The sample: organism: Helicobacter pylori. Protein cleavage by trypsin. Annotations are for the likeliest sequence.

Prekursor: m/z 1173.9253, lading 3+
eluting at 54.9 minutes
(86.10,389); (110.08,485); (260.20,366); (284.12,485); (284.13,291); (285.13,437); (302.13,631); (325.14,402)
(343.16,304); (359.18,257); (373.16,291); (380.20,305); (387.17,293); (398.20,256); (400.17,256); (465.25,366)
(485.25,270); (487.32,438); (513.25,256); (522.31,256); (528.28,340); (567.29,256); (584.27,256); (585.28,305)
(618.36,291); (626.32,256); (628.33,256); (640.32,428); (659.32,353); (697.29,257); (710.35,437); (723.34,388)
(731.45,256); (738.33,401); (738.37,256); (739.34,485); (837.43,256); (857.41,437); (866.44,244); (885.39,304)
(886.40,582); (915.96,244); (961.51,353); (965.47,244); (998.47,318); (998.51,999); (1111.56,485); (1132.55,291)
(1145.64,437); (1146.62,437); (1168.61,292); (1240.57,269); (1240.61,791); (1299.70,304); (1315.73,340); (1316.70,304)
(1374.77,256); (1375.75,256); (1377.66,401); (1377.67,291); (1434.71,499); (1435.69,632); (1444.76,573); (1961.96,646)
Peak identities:
260.20	y_2
487.32	y_4
618.36	y_5
731.45	y_6
1145.64	y_10
1315.73	y_12
1444.76	y_13
302.13	b_3
373.16	b_4
738.33	b_7
885.39	b_8
998.51	b_9
1111.56	b_10
1240.61	b_11
1377.67	b_12
1434.71	b_13
284.12	b_3-H2O
915.96	b_17-NH3(2+)
857.41	a_8
343.16	int(NDL)
Interpretation: DSVALDHFLIEHGINSVDIEGIGKNDLMNLLK
P(correct): 90%
Runners-up: none
Theoretical neutral mass: 3518.8079 Da
Error: -15.3 ppm
Backbone bonds with an ion: 16 of 31
From protein: DNA gyrase subunit B (gyrB, P55992)
Position in protein: 545-576
Species: Helicobacter pylori